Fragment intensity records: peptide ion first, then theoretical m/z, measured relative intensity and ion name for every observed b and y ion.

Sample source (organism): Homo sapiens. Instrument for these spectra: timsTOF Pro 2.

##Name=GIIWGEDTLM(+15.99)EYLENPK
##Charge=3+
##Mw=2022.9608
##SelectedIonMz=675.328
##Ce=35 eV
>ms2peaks
    244.166;89 y2
    358.208;69 y3
    487.251;68 y4
    600.335;49 y5
    763.398;100 y6
    872.415;46 b8
    892.441;38 y7
//

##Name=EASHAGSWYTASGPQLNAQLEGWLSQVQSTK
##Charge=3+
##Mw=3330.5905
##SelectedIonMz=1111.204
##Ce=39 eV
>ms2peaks
    335.193;73 y3
    463.251;57 y4
    562.320;45 y5
    653.278;10 b13++
    777.410;63 y7
    822.376;44 b16++
    844.934;100 y15++
    978.945;83 b19++
    1014.031;23 y18++
    1035.487;43 b20++
    1042.542;32 y19++
    1076.573;38 y9
    1086.058;8 y20++
    1100.009;52 b21++
    1128.519;37 b22++
    1133.595;38 y10
    1161.496;23 b11
    1172.101;38 y22++
    1221.559;65 b23++
    1262.638;22 y11
    1278.101;38 b24++
    1321.617;49 b25++
    1375.722;51 y12
    1385.646;38 b26++
    1499.210;54 b28++
    1574.817;31 y14
//

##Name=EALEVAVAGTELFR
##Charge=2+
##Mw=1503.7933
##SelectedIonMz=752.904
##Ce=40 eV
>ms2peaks
    314.171;66 b3
    322.187;65 y2
    435.271;60 y3
    443.214;48 b4
    542.282;43 b5
    613.319;53 b6
    665.362;56 y5
    712.388;19 b7
    722.383;52 y6
    793.420;24 y7
    840.446;8 b9
    892.489;36 y8
    963.526;67 y9
    1062.594;100 y10
    1191.637;49 y11
//

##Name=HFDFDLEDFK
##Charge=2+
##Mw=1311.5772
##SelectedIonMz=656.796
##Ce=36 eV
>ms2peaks
    285.135;65 b2
    651.335;70 y5
    662.257;23 b5
    775.341;44 b6
    904.384;42 b7
    1028.457;100 y8
    1166.479;39 b9
    1175.526;40 y9
//

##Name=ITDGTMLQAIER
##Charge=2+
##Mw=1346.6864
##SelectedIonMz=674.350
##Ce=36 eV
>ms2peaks
    304.162;63 y2
    330.166;35 b3
    417.246;27 y3
    488.283;18 y4
    616.341;26 y5
    619.276;48 b6
    729.425;100 y6
    732.360;18 b7
    860.466;25 y7
    931.455;22 b9
    961.514;11 y8
    1018.535;20 y9
    1133.562;62 y10
    1234.610;30 y11
//

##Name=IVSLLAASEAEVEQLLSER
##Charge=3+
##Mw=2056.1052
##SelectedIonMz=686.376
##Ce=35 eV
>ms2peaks
    304.162;70 y2
    391.194;94 y3
    413.276;25 b4
    504.278;56 y4
    526.360;48 b5
    597.397;43 b6
    617.362;55 y5
    668.434;37 b7
    745.420;57 y6
    766.384;60 y14++
    874.463;39 y7
    884.509;55 b9
    973.531;56 y8
    1084.589;100 b11
    1102.574;54 y9
    1173.611;42 y10
//

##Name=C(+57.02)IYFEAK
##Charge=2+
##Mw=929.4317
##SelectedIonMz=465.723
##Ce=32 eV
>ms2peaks
    274.122;100 b2
    347.193;45 y3
    494.261;41 y4
    657.324;60 y5
    770.408;30 y6
//